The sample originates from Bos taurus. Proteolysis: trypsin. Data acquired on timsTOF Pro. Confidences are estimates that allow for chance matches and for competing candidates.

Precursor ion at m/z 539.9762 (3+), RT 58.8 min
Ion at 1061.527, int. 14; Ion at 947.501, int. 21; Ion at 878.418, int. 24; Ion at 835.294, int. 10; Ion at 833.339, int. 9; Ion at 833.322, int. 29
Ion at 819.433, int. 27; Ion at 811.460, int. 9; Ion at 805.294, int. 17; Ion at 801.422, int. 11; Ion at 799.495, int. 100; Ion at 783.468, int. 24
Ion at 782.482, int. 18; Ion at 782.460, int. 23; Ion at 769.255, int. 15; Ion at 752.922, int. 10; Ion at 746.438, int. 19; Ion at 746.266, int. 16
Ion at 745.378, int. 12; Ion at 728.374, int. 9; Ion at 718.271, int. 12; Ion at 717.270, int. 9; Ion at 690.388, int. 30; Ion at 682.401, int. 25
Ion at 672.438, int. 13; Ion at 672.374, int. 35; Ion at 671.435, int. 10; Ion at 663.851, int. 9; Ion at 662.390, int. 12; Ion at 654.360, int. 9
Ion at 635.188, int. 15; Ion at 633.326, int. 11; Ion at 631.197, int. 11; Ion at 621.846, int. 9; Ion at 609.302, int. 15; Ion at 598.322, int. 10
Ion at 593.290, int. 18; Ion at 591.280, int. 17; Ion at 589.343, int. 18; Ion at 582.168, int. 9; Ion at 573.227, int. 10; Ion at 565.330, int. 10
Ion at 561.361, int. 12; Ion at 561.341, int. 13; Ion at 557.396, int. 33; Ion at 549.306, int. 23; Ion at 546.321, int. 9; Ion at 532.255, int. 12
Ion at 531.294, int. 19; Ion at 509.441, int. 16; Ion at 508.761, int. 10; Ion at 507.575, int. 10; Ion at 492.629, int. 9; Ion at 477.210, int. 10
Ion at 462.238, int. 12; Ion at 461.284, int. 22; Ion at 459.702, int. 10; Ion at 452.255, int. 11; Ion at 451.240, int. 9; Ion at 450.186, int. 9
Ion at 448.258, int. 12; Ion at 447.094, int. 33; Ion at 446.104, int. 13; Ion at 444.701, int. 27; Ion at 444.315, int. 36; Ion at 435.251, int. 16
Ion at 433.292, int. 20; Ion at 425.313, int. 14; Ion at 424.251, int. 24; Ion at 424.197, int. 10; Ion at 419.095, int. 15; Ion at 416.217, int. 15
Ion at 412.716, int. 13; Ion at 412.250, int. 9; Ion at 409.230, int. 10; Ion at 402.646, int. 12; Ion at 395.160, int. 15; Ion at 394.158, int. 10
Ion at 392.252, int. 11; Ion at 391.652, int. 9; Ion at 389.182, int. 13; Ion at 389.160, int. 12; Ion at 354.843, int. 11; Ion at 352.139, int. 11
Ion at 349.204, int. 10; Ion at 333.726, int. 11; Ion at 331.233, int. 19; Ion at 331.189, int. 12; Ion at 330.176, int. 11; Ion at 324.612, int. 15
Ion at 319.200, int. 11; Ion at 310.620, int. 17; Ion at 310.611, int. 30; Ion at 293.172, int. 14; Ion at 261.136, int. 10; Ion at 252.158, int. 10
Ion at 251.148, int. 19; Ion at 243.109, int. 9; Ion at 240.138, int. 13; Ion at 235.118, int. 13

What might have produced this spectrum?
LPHLAGTEQNLLLAK - almost certain

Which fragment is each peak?
y3 at 331.233; a4 at 433.292; y4 at 444.315; b4 at 461.284; y5 at 557.396; b6 at 589.343; a7 at 662.390; y6 at 671.435; b7-H2O at 672.374; b7 at 690.388; y14++ at 752.922; y7-NH3 at 782.482; y7 at 799.495; b8-H2O at 801.422; b8 at 819.433; b9 at 947.501; b10 at 1061.527